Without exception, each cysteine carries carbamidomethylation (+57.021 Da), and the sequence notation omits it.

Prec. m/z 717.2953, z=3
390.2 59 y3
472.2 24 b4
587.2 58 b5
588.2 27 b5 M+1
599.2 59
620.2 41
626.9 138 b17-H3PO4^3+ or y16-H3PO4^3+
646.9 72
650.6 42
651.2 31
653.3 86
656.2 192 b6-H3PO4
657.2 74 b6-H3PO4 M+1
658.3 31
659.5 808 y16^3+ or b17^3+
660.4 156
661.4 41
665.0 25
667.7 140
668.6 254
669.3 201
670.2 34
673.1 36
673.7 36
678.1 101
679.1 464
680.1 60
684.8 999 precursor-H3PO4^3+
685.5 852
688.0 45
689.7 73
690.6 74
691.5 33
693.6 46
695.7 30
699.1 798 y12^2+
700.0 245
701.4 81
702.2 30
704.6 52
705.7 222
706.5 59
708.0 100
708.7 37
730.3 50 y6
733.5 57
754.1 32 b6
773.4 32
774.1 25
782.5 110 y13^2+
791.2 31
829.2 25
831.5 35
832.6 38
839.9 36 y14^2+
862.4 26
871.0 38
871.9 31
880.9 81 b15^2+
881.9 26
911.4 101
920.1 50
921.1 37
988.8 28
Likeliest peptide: SSHCDS(ph)PPRSQTPQDTNR 0.80; else SSHCDSPPRSQT(ph)PQDTNR 0.20
Protein match: BCL2/adenovirus E1B 19 kDa protein-interacting protein 3 (Bnip3, O55003)

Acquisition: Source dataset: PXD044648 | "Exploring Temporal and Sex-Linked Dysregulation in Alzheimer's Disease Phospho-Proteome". In terms of species, the sample is from Mus musculus. Recorded for this sample: material: hippocampus; time: 9 months of age; extract: TiO2-enriched phosphopeptides. The protease here was trypsin. Fragmentation by CID; spectra measured on LTQ Orbitrap Elite. Fragment tolerance: 0.5 m/z.